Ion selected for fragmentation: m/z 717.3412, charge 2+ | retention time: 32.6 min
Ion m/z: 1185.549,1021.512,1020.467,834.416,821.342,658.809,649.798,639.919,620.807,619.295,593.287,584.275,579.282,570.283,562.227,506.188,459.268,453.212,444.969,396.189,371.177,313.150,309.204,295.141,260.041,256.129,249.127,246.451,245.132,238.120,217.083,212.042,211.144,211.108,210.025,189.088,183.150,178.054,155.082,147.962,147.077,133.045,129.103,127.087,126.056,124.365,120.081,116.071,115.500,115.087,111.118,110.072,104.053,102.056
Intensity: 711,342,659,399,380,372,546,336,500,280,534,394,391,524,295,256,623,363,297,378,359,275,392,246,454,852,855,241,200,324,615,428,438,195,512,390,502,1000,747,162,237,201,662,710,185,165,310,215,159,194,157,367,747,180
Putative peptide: GPTGTGESKC[+57.0215]PLMV (99%)
Modifications: carbamidomethylation on C10
Formula: C59H100N16O21S2
Theoretical neutral mass: 1432.6690 Da
Error: -0.8 ppm
Intensity explained: 57%
Protein: Transthyretin (TTR, P02766)
Measured neutral mass: 1432.668 Da
Residues the ladder does not order: G1-P2, G6-E7, S8-K9, P11-L12
Assignments: 102.056 immonium E | 104.053 immonium M | 127.087 a2 | 155.082 b2 | 183.150 int. PL-CO | 189.088 int. ES-CO | 211.144 int. PL | 217.083 int. ES | 238.120 b3-H2O | 245.132 int. LM | 249.127 y2 | 256.129 b3 | 295.141 b4-H2O | 313.150 b4 | 371.177 int. C[+57.0215]PL | 396.189 b5-H2O | 453.212 b6-H2O | 459.268 y4 | 584.275 b12-H2O^2 | 593.287 b12^2 | 619.295 y5 | 649.798 b13-H2O^2 | 658.809 b13^2 | 834.416 y7 | 1020.467 y9 | 1185.549 b12

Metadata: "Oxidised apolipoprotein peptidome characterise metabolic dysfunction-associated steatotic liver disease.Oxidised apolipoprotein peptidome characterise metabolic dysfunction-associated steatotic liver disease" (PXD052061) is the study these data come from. The sample was prepared from Homo sapiens. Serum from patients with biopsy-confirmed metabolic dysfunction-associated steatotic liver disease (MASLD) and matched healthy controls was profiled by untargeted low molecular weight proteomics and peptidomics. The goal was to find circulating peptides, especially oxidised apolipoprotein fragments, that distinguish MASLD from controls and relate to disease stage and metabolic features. The sample: material: serum. The experiment did not involve protease digestion of the sample. Which instrument? Q Exactive.